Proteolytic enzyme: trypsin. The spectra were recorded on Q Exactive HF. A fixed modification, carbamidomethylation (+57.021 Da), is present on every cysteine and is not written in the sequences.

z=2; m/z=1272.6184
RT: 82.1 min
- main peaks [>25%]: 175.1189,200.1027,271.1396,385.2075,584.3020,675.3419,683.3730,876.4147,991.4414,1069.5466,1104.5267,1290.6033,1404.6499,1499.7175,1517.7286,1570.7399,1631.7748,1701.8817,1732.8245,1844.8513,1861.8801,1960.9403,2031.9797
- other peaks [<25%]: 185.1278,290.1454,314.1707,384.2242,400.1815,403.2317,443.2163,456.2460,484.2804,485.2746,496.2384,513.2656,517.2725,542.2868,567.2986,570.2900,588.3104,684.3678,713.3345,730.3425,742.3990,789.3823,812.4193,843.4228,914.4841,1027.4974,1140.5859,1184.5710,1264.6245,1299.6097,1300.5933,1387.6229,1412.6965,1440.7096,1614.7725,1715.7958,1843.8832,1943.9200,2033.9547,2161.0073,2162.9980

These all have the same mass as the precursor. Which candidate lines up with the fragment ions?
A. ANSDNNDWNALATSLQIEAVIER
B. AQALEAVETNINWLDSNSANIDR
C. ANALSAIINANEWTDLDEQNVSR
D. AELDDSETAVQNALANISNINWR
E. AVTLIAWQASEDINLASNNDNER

The answer is B, AQALEAVETNINWLDSNSANIDR. Counting the matched b and y ions gives 2 for A, 29 for B, 1 for C, 2 for D and 1 for E.

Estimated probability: 99%
Labelled peaks:
- y12, 1404.6499
- y16, 1861.8801
- y8, 876.4147
- y15, 1732.8245
- y9, 991.4414
- b3, 271.1396
- y10, 1104.5267
- y14, 1631.7748
- y11, 1290.6033
- y17, 1960.9403
- y1, 175.1189
- y18, 2031.9797
- y13, 1517.7286
- b6, 584.3020
- b7, 683.3730
- b2, 200.1027
- y13-H2O, 1499.7175
- y6, 675.3419
- y16-NH3, 1844.8513
- int(ALEA), 385.2075
- b11, 1140.5859
- y4, 517.2725
- b5, 513.2656
- int(ALE), 314.1707
- y2, 290.1454
- y19, 2161.0073
- b8, 812.4193
- b4, 384.2242
- y3, 403.2317
- y5, 588.3104
- y17-NH3, 1943.9200
- y12-NH3, 1387.6229
- b10, 1027.4974
- b5-NH3, 496.2384
- y7, 789.3823
- y15-NH3, 1715.7958
- int(AL), 185.1278
- b13, 1440.7096
- a5, 485.2746